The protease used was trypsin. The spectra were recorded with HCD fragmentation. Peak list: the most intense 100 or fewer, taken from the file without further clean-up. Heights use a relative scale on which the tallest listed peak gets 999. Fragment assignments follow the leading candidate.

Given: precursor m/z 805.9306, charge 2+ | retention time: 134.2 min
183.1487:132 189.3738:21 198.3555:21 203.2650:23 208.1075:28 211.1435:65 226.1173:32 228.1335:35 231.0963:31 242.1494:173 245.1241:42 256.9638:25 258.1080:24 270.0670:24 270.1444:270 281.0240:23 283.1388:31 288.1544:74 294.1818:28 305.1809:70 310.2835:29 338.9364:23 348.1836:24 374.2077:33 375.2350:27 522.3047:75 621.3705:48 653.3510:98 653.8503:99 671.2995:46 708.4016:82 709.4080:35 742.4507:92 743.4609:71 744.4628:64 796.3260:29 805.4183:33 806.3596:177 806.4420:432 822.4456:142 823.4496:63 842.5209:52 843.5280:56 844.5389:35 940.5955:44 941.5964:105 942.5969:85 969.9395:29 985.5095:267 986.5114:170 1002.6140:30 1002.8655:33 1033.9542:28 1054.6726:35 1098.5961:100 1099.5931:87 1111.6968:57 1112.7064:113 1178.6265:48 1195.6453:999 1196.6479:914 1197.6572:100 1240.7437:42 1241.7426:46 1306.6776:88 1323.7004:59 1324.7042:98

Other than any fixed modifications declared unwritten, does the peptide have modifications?
No reportable modification.

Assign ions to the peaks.
375.2350 = y3 | 522.3047 = y4 | 621.3705 = y5 | 708.4016 = y6 | 822.4456 = y7 | 985.5095 = y8 | 1098.5961 = y9 | 1195.6453 = y10 | 1323.7004 = y11 | 288.1544 = b3 | 245.1241 = y2-NH3 | 1178.6265 = y10-NH3 | 1306.6776 = y11-NH3 | 653.3510 = y11-H2O++ | 270.1444 = b3-H2O | 183.1487 = PI-CO internal | 211.1435 = PI internal | 226.1173 = QP internal | 242.1494 = IQ internal | 374.2077 = PIY internal | 653.8503 = y11-H2O++ iso1 | 709.4080 = y6 iso1 | 823.4496 = y7 iso1 | 986.5114 = y8 iso1 | 1099.5931 = y9 iso1 | 1196.6479 = y10 iso1 | 1197.6572 = y10 iso2

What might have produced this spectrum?
SSIQPIYNSVFLSR 0.99